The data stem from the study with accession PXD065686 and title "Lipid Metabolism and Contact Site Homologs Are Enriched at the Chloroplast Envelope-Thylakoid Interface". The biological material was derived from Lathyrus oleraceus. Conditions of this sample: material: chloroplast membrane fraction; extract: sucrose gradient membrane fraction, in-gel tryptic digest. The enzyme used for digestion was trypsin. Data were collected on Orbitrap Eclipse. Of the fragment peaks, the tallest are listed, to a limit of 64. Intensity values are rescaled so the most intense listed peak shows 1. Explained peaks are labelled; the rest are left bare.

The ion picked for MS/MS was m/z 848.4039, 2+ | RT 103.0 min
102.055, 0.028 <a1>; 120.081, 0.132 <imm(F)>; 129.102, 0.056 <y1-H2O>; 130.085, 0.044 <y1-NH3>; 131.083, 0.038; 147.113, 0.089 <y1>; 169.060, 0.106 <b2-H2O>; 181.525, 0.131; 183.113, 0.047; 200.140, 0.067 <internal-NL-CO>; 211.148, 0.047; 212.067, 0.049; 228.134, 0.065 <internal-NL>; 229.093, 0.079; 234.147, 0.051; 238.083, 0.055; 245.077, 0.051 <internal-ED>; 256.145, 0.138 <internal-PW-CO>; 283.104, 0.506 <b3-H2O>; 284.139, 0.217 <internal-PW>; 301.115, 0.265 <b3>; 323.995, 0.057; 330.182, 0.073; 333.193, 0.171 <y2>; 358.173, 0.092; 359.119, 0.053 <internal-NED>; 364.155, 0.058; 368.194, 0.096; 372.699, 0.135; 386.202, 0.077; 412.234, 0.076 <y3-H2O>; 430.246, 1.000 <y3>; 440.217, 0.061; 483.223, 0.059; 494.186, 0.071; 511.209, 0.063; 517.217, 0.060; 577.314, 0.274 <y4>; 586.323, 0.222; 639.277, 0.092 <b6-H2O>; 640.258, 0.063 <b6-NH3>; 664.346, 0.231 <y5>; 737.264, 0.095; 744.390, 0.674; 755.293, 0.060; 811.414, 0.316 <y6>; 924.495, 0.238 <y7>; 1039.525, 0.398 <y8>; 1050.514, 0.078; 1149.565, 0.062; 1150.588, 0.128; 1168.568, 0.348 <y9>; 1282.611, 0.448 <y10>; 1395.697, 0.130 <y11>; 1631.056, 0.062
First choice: EGNLNEDIFSFPWK
Estimated confidence: 0.99
Calculated mass: 1694.7940 Da
Precursor error: -0.5 ppm
Intensity explained: 67%
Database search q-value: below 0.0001
Protein match: Protein root UVB sensitive 6 (KIW84_040022, A0A9D4X413)
Location: 341-354